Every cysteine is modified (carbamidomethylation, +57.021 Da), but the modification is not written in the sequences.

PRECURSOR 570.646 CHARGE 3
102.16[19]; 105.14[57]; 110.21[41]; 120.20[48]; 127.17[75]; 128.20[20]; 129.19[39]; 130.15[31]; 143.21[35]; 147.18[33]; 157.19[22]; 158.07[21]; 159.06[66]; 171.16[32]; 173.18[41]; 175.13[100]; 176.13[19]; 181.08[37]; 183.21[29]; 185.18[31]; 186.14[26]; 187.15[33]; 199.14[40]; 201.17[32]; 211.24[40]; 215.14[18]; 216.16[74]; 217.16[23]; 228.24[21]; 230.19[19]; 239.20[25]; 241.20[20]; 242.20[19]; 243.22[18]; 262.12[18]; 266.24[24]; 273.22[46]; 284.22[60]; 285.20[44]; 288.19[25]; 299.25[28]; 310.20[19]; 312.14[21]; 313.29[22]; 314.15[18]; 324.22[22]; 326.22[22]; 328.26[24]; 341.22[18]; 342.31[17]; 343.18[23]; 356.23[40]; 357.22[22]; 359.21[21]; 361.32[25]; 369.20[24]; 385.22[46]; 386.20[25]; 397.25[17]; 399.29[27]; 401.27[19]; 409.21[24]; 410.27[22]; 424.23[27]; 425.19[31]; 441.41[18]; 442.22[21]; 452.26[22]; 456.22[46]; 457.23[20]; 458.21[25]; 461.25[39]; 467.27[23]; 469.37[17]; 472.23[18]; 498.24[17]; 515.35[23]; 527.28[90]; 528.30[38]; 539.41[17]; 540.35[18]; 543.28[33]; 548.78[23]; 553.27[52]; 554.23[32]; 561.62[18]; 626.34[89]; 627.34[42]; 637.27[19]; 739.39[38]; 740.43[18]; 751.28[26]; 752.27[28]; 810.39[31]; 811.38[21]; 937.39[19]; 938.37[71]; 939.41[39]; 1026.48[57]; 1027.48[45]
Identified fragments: 147.18 = y1 +K, 284.22 = y2 +H, 385.22 = y3 +T, 456.22 = y4 +A, 527.28 = y5 +A, 626.34 = y6 +V, 739.39 = y7 +I, 810.39 = y8 +A, 1026.48 = y10 +SE, 216.16 = b2 +SQ, 273.22 = b3 +G, 266.24 = y2-H2O, 369.20 = b4-NH3, 110.21 = imm(H), 457.23 = y4 iso1, 528.30 = y5 iso1, 627.34 = y6 iso1, 740.43 = y7 iso1, 811.38 = y8 iso1, 1027.48 = y10 iso1
Sequence: SQGLNALSEAIVAATHK
Confidence in the match: almost certain, 99%
Modified residues: none
Calculated monoisotopic mass: 1708.9108 Da
Explained intensity: 28%
Bond coverage: 11 of 16

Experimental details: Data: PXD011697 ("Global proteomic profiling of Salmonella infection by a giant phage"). Origin (species): Salmonella phage SPN3US. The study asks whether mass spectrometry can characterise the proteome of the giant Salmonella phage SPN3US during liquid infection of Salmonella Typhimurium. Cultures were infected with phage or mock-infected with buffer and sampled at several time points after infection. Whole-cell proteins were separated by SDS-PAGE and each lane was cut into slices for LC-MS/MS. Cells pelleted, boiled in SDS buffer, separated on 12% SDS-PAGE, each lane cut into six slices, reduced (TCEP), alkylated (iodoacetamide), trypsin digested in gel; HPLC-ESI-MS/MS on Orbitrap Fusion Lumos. Proteolysis was carried out with trypsin. MS/MS acquired on Orbitrap Fusion Lumos. Fragment masses are of low resolution, good to about 0.5 m/z.